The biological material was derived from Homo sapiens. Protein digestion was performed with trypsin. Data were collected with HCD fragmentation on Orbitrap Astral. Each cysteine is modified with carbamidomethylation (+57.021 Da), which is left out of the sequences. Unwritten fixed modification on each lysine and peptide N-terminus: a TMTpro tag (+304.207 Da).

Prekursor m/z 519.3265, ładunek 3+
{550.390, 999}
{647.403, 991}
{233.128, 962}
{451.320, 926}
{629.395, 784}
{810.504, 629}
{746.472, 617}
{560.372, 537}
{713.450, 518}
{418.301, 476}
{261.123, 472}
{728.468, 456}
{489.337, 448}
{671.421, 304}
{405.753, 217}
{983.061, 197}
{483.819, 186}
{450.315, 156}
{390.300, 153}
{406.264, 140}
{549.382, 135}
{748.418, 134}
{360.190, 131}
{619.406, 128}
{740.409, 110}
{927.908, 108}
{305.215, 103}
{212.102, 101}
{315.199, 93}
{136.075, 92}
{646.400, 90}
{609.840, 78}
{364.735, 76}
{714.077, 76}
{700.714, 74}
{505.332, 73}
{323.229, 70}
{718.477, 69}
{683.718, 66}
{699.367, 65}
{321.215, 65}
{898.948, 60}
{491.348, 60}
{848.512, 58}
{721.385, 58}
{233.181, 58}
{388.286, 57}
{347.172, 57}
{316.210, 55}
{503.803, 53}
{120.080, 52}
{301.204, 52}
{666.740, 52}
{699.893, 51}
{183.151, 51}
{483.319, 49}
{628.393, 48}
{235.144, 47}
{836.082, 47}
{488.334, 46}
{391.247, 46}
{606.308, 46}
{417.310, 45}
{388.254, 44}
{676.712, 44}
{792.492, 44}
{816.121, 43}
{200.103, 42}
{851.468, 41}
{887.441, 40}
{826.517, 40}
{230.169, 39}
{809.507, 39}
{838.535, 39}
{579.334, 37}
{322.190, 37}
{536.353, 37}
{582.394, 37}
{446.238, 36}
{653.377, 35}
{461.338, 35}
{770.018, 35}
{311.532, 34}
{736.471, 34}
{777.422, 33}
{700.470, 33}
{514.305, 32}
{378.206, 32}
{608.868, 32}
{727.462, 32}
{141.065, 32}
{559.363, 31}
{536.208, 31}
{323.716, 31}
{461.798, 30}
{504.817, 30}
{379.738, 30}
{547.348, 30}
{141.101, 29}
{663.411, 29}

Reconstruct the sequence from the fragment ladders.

The precursor at m/z 519.3265 with charge 3+ has a neutral mass of 1554.958 Da.

Stepping through the y ions from the C-terminus, beginning from water plus a proton (19.018):
y1 451.320: +432.302 = K(+304.21)
y2 550.390: +99.070 = V
y3 713.450: +163.060 = Y
y4 810.504: +97.054 = P
End of the y ladder to MH+: 745.46 = residues not identified by this step

Beginning at a proton (1.007), read the b ions from the N-terminus:
b1 418.301: +417.294 = L/I with the terminal +304.21
b2 489.337: +71.036 = A
b3 560.372: +71.035 = A
b4 647.403: +87.031 = S
b5 746.472: +99.069 = V

matched_peptide = LAASVPYVK; calculated_mass = 1554.963 Da. Caveat: nothing in these steps tells L from I.

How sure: confident
Ion assignments:
451.320: y1
550.390: y2
713.450: y3
810.504: y4
405.753: y4^2
418.301: b1
489.337: b2
560.372: b3
647.403: b4
746.472: b5
792.492: y4-18
629.395: b4-18
728.468: b5-18
390.300: a1
461.338: a2
619.406: a4
718.477: a5
233.128: int PY-28
261.123: int PY
360.190: int VPY
136.075: imm. Y
305.215: intact tag